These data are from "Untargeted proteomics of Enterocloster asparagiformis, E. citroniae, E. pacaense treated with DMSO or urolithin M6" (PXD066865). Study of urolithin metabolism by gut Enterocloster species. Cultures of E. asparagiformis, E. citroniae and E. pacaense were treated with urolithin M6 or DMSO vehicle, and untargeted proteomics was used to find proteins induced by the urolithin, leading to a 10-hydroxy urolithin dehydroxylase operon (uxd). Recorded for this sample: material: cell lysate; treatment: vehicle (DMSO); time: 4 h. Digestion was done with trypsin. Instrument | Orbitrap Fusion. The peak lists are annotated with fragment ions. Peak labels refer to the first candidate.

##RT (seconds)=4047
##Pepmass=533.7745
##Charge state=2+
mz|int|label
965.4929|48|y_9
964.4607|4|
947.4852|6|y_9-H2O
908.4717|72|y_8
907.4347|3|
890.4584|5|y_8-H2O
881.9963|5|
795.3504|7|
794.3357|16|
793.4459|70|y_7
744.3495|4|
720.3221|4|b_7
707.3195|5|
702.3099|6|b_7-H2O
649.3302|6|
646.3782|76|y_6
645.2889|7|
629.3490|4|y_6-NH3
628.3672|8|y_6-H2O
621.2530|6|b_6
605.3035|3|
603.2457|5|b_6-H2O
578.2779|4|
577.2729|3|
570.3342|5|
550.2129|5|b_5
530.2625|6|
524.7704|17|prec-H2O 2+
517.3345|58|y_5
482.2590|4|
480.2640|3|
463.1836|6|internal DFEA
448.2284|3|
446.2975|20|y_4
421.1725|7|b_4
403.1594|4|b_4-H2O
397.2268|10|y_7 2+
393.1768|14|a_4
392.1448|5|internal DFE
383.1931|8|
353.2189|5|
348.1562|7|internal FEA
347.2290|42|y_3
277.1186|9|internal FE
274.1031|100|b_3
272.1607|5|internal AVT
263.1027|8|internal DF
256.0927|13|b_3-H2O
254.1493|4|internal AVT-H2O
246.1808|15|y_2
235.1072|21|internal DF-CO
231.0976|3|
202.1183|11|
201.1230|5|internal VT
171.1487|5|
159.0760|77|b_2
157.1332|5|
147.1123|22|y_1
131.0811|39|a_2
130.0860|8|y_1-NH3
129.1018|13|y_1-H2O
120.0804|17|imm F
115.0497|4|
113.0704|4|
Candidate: TGDFEAVTVK
How sure: 99%
Other candidates: none
Mods: none
Molecular formula: C47H75N11O17
Calculated monoisotopic mass: 1065.5342 Da
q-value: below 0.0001
Protein's organism: [Clostridium] asparagiforme
Precursor neutral mass: 1065.534 Da
Order not fixed by the main ion series: none